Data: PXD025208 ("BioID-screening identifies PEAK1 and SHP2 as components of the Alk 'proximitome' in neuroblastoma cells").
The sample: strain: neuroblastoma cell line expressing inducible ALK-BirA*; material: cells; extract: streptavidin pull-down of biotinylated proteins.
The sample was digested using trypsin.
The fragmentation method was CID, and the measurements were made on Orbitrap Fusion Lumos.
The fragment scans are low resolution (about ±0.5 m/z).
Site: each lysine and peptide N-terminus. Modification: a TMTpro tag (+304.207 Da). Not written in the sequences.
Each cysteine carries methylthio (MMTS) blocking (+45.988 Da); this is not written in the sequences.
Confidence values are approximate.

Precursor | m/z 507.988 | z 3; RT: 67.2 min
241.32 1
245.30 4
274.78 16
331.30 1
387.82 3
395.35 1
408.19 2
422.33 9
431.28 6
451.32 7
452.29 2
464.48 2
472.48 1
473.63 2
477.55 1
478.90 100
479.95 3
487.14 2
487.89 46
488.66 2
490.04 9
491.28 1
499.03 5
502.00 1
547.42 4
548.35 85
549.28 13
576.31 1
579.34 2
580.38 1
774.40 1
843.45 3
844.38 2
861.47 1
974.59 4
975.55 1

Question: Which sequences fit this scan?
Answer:
1. GDVVVSLPK	0.90

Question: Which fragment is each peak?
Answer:
y1 451.32
y2 548.35
y2^2 274.78
b5^2 387.82
b6^2 431.28
b7 974.59
b7^2 487.89
b6-H2O 843.45
b6-H2O^2 422.33
b7-H2O^2 478.90
y1 iso1 452.29
y2 iso1 549.28
b6-H2O iso1 844.38
b7 iso1 975.55

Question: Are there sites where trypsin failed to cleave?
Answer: No, none.